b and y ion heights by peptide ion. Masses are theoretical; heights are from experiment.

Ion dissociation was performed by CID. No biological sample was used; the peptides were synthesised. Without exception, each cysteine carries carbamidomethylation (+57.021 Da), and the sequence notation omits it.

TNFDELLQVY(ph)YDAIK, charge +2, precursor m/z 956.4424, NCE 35
    [331.234, 60] y3
    [363.166, 30] b3
    [446.261, 50] y4
    [476.215, 70] y7++
    [478.193, 80] b4
    [596.786, 40] y9++
    [607.236, 70] b5
    [609.324, 170] y5
    [653.328, 30] y10++
    [717.849, 80] y11++
    [720.320, 200] b6
    [775.363, 190] y12++
    [833.404, 350] b7
    [848.897, 190] y13++
    [852.354, 1000] y6
    [905.919, 170] y14++
    [951.422, 20] y7
    [961.463, 40] b8
    [1060.531, 480] b9
    [1079.481, 390] y8
    [1192.565, 640] y9
    [1303.561, 100] b10
    [1305.649, 290] y10
    [1434.692, 110] y11
    [1466.624, 90] b11
    [1549.719, 120] y12
    [1581.651, 50] b12
    [1652.688, 60] b13
    [1765.772, 170] b14

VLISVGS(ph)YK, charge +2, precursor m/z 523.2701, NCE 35
    [213.160, 540] b2
    [310.176, 20] y2
    [326.244, 190] b3
    [413.276, 70] b4
    [417.194, 170] y7++
    [473.736, 100] y8++
    [477.174, 110] y3
    [512.344, 120] b5
    [534.196, 190] y4
    [569.366, 30] b6
    [633.264, 130] y5
    [720.296, 590] y6
    [736.364, 70] b7
    [833.380, 1000] y7
    [899.427, 10] b8
    [946.465, 30] y8

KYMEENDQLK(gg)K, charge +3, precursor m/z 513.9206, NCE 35
    [292.166, 30] b2
    [315.700, 30] y4++
    [341.149, 20] b5++
    [373.214, 50] y5++
    [389.251, 200] y2
    [398.171, 10] b6++
    [423.206, 90] b3
    [430.235, 50] y6++
    [455.684, 100] b7++
    [494.757, 590] y7++
    [502.335, 1000] y3
    [519.714, 30] b8++
    [552.249, 80] b4
    [559.278, 30] y8++
    [576.255, 60] b9++
    [624.798, 50] y9++
    [630.393, 80] y4
    [681.291, 70] b5
    [697.324, 170] b10++
    [706.330, 150] y10++
    [745.420, 50] y5
    [795.334, 30] b6
    [859.463, 10] y6
    [910.361, 40] b7
    [1038.420, 30] b8

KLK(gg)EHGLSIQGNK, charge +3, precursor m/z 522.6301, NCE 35
    [223.622, 20] y4++
    [242.186, 90] b2
    [242.666, 140] b3++
    [261.156, 40] y2
    [280.164, 10] y5++
    [318.177, 110] y3
    [323.680, 30] y6++
    [375.716, 380] b5++
    [404.227, 260] b6++
    [408.732, 50] y8++
    [446.236, 660] y4
    [460.769, 510] b7++
    [477.262, 220] y9++
    [484.324, 860] b3
    [504.285, 860] b8++
    [541.783, 20] y10++
    [559.320, 190] y5
    [560.827, 120] b9++
    [613.367, 130] b4
    [624.857, 330] b10++
    [646.352, 680] y6
    [653.367, 240] b11++
    [662.852, 400] y11++
    [710.389, 570] b12++
    [719.394, 1000] y12++
    [750.426, 70] b5
    [759.436, 180] y7
    [807.447, 50] b6
    [816.457, 440] y8
    [953.516, 20] y9
    [1120.647, 10] b9

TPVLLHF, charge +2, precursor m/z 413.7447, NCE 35
    [166.086, 370] y1
    [199.108, 150] b2
    [265.160, 20] y4++
    [298.176, 90] b3
    [303.145, 110] y2
    [314.694, 60] y5++
    [331.205, 240] b6++
    [363.221, 1000] y6++
    [524.344, 40] b5
    [529.313, 230] y4
    [628.382, 330] y5
    [661.403, 230] b6
    [725.434, 50] y6

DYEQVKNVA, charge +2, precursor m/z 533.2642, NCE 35
    [279.098, 43] b2
    [303.166, 11] y3
    [394.219, 11] y7++
    [408.140, 32] b3
    [431.261, 128] y4
    [439.206, 64] b7++
    [488.740, 1000] b8++
    [635.267, 149] b5
    [658.388, 43] y6
    [763.362, 43] b6
    [787.431, 53] y7
    [877.405, 234] b7
    [976.473, 43] b8

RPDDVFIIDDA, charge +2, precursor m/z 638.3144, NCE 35
    [205.082, 50] y2
    [254.161, 10] b2
    [292.145, 30] b5++
    [320.109, 150] y3
    [365.680, 10] b6++
    [369.188, 40] b3
    [422.222, 90] b7++
    [433.193, 290] y4
    [478.764, 360] b8++
    [484.215, 50] b4
    [536.277, 220] b9++
    [546.277, 180] y5
    [583.283, 190] b5
    [593.791, 1000] b10++
    [693.345, 100] y6
    [730.352, 240] b6
    [792.414, 20] y7
    [843.436, 800] b7
    [907.441, 10] y8
    [956.520, 600] b8
    [1071.547, 170] b9

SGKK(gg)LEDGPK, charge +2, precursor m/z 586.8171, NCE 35
    [244.166, 50] y2
    [273.156, 40] b3
    [301.187, 1000] y3
    [314.692, 20] b5++
    [379.214, 10] b6++
    [416.214, 250] y4
    [450.743, 20] y7++
    [465.238, 50] b8++
    [513.764, 80] b9++
    [515.294, 810] b4
    [543.301, 150] y9++
    [545.257, 190] y5
    [628.378, 130] b5
    [658.341, 470] y6
    [757.420, 240] b6
    [872.447, 910] b7
    [900.479, 500] y7
    [929.469, 80] b8

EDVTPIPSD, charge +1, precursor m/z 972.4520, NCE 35
    [318.130, 210] y3
    [445.193, 70] b4
    [528.266, 430] y5
    [542.246, 40] b5
    [629.314, 100] y6
    [655.330, 1000] b6
    [728.383, 20] y7
    [752.383, 20] b7
    [839.415, 90] b8
    [843.409, 10] y8

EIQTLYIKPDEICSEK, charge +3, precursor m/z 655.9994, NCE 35
    [489.216, 110] y8++
    [523.218, 20] y4
    [553.263, 250] y9++
    [585.324, 30] b5
    [609.805, 240] y10++
    [691.337, 1000] y11++
    [748.388, 180] b6
    [798.403, 290] y13++
    [861.472, 10] b7
    [862.432, 180] y14++
    [977.424, 90] y8

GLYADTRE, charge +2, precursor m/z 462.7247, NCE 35
    [148.060, 30] y1
    [171.113, 130] b2
    [304.162, 30] y2
    [334.176, 260] b3
    [377.672, 1000] y6++
    [389.198, 90] b7++
    [405.213, 370] b4
    [434.214, 90] y7++
    [520.240, 430] b5
    [591.273, 490] y5
    [621.288, 30] b6
    [754.337, 670] y6
    [777.389, 190] b7

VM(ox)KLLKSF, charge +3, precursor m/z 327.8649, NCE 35
    [166.086, 130] y1
    [244.649, 40] b4++
    [247.111, 90] b2
    [253.118, 40] y2
    [301.191, 60] b5++
    [304.194, 80] y5++
    [365.238, 70] b6++
    [368.242, 130] y6++
    [375.206, 60] b3
    [381.213, 140] y3
    [408.754, 90] b7++
    [441.760, 1000] y7++
    [488.290, 20] b4
    [494.297, 180] y4
    [607.381, 40] y5